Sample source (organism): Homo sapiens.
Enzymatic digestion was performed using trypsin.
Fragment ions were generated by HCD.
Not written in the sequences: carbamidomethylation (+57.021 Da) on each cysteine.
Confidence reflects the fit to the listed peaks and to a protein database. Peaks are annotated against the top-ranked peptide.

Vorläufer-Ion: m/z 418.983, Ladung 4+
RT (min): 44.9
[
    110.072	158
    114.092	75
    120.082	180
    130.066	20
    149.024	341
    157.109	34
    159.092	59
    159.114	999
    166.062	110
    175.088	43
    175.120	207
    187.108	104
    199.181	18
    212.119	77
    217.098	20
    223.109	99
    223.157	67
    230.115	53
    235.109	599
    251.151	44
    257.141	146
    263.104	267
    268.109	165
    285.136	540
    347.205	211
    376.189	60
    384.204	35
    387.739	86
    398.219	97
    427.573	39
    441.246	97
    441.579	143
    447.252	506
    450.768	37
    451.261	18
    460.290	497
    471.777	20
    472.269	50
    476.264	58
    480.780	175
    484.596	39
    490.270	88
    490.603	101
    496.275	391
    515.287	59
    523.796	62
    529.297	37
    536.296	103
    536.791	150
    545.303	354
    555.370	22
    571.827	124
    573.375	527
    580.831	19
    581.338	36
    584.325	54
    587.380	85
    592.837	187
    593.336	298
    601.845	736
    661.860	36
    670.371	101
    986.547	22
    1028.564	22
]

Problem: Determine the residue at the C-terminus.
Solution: R, arginine.

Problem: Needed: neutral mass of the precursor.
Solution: The expression (m/z − 1.00728) × 4 evaluates to 1671.903 Da.

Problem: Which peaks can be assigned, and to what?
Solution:
110.072 imm. H
120.082 imm. F
157.109 y1-H2O+
159.092 imm. W
159.114 a2+
175.120 y1+
187.108 b2+
223.157 int. HI-CO
251.151 int. HI
257.141 int. FH-CO
285.136 int. FH
384.204 int. VFH
387.739 y6++
398.219 int. FHI
447.252 y10+++
471.777 y7-H2O++
472.269 y7-NH3++
480.780 y7++
496.275 y11+++
529.297 y12+++
536.296 y8-H2O++
536.791 y8-NH3++
545.303 y8++
584.325 b5+
592.837 y9-H2O++
593.336 y9-NH3++
601.845 y9++
661.860 y10-NH3++
670.371 y10++

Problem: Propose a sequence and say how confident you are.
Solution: SVFHIEWSSIRRR
Probability: 0.99

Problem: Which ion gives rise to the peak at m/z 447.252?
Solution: The ion observed at m/z 447.252 is y10+++. It represents the last 10 residues (HIEWSSIRRR), charge 3+.

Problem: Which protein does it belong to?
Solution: Urea transporter 2 (SLC14A2, Q15849), residues 477 to 489.